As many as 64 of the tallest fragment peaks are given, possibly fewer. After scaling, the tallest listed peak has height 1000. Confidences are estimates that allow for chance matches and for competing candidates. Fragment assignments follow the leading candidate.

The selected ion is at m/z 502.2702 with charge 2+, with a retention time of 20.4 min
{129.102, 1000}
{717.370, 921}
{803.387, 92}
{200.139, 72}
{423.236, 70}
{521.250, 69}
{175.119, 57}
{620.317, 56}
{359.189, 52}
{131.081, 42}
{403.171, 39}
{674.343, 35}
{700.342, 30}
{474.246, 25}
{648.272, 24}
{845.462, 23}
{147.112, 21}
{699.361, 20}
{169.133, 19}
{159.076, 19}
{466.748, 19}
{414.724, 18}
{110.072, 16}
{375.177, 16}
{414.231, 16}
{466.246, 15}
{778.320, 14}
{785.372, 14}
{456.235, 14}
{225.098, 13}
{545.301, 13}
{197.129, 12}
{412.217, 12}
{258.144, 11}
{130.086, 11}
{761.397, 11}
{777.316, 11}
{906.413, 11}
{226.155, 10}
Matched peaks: 175.119 (y1 +R); 521.250 (y4 +SQM); 620.317 (y5 +V); 717.370 (y6 +P); 359.189 (y6^2); 845.462 (y7 +K); 423.236 (y7^2); 159.076 (b2 +SA); 699.361 (y6-H2O); 700.342 (y6-NH3); 414.231 (y7-H2O^2); 414.724 (y7-NH3^2); 131.081 (a2); 169.133 (internal PV-CO); 197.129 (internal PV); 200.139 (internal AK); 226.155 (internal KP); 412.217 (internal PVSQ)
Best match: SAKPVSQMR
Estimated confidence: almost certain
Competing matches: nothing close
Modified residues: none | Calculated monoisotopic mass: 1002.5280 Da | Error: -2.2 ppm | Matched intensity: 52% | Bonds covered: 5 of 8 | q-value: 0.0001 | Precursor neutral mass: 1002.526 Da | Residues the ladder does not order: S1-A2, S6-M8

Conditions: The sample was obtained from Mus musculus. Digestion protease: trypsin.